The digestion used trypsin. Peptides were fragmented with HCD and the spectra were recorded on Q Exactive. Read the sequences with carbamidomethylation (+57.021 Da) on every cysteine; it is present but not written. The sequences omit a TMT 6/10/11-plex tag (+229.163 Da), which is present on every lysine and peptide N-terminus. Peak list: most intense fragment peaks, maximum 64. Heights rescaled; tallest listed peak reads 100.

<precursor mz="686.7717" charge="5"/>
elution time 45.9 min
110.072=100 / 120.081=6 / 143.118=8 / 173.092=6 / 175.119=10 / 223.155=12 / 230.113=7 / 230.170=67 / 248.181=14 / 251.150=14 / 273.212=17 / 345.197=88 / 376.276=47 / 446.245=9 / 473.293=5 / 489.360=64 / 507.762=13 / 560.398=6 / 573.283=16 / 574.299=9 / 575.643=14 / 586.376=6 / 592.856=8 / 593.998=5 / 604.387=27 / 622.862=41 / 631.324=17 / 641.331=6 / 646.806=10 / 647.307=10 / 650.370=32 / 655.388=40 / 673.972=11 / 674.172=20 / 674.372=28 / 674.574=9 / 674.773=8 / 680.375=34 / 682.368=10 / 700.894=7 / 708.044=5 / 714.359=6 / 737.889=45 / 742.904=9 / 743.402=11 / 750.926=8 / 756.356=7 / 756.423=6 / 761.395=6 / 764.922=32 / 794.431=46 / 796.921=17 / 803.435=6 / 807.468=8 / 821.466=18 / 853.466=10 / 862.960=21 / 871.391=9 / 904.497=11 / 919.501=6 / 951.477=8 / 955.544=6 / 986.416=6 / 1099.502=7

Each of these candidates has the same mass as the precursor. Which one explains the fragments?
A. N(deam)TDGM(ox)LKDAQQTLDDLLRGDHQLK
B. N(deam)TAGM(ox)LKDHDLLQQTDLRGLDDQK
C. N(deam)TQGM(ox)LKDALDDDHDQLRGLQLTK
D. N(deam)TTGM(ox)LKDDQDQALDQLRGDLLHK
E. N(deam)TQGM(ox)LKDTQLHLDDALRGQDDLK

Result: E, N(deam)TQGM(ox)LKDTQLHLDDALRGQDDLK.

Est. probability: 99%
Peak identities: 110.072 (imm(H)), 223.155 (internal LH-CO), 230.113 (internal TQ), 230.170 (intact tag), 251.150 (internal LH), 345.197 (b1), 376.276 (y1), 446.245 (b2), 473.293 (internal KD), 489.360 (y2), 574.299 (b3), 575.643 (y13^3), 586.376 (y3-H2O), 604.387 (y3), 622.862 (y9^2), 631.324 (b4), 673.972 (prec-CH4SO^5), 674.172 (prec-CH4SO^5 M+1), 674.372 (prec-CH4SO^5 M+2), 674.574 (prec-CH4SO^5 M+3), 680.375 (y10^2), 682.368 (b8^2), 714.359 (b5-CH4SO), 737.889 (y11^2), 794.431 (y12^2), 796.921 (b10^2), 853.466 (b11^2), 862.960 (y13^2), 904.497 (y6), 919.501 (y14^2)